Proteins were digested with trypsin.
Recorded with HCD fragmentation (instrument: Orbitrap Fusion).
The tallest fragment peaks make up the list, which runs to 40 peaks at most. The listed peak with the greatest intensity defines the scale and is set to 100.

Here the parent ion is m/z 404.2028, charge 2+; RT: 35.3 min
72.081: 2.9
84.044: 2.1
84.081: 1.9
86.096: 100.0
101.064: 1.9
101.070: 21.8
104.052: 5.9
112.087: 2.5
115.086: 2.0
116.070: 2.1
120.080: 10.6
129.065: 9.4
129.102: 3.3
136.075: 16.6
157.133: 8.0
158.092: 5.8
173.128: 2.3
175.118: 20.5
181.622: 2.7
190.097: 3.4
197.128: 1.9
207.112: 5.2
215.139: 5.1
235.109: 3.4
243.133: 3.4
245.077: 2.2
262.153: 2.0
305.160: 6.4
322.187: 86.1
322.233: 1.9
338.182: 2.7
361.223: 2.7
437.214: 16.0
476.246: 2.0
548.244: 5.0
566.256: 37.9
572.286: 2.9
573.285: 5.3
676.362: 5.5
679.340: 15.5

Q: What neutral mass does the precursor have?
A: 806.391 Da = 2 × (m/z − 1.00728).

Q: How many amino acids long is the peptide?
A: The peptide has 7 residues.

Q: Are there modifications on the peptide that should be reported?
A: None to report.

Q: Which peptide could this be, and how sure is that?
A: GAIEDFR
Confidence: 99%

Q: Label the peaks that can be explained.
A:
175.118 y1+ +R
322.187 y2+ +F
437.214 y3+ +D
566.256 y4+ +E
679.340 y5+ +I
129.065 b2+ +GA
158.092 y1-NH3+
305.160 y2-NH3+
548.244 y4-H2O+
101.070 a2+
215.139 IE-CO internal
243.133 IE internal
245.077 ED internal
84.044 E-H2O immonium
86.096 L/I immonium
112.087 R-NH3 immonium
120.080 F immonium